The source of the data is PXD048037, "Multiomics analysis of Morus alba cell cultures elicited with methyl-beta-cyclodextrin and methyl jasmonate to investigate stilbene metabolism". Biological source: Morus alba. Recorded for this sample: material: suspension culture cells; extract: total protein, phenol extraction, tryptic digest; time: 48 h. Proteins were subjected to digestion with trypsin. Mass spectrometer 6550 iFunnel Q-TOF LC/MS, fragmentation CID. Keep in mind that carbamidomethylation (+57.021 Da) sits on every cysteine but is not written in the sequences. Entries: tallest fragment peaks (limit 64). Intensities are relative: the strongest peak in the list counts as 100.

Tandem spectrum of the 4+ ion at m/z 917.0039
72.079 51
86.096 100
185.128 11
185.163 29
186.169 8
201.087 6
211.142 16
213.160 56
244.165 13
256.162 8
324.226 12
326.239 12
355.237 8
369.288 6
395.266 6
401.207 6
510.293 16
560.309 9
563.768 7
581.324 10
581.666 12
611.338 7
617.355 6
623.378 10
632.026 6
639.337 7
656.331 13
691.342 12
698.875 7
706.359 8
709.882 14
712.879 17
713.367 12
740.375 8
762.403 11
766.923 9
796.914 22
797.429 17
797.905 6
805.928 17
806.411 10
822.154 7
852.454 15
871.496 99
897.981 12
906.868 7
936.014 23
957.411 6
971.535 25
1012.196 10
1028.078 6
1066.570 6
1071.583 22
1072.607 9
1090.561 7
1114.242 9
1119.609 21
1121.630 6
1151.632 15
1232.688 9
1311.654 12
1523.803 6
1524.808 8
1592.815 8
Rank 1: IVLAAYGVEHEELVSIAEPLLADLPAVPRPEEPK - 90%
Matched intensity: 77%
Measured neutral mass: 3663.986 Da
Annotation:
244.17	y2
852.45	y7
1119.61	y10
560.31	y10^2+
1232.69	y11
709.88	y13^2+
871.50	y16^2+
581.32	y16^3+
936.01	y17^2+
971.54	y18^2+
1028.08	y19^2+
1071.58	y20^2+
1012.20	y28^3+
1066.57	y29^3+
1151.63	y32^3+
213.16	b2
326.24	b3
1311.65	b12
656.33	b12^2+
712.88	b13^2+
1523.80	b14
762.40	b14^2+
805.93	b15^2+
897.98	b17^2+
1592.82	b15-H2O
796.91	b15-H2O^2+
185.16	a2
185.13	LA internal
201.09	AE internal
211.14	PL internal
324.23	PLL internal
395.27	PLLA internal
510.29	PLLAD internal
623.38	PLLADL internal
72.08	imm(V)
86.10	imm(L/I)
1524.81	b14 iso1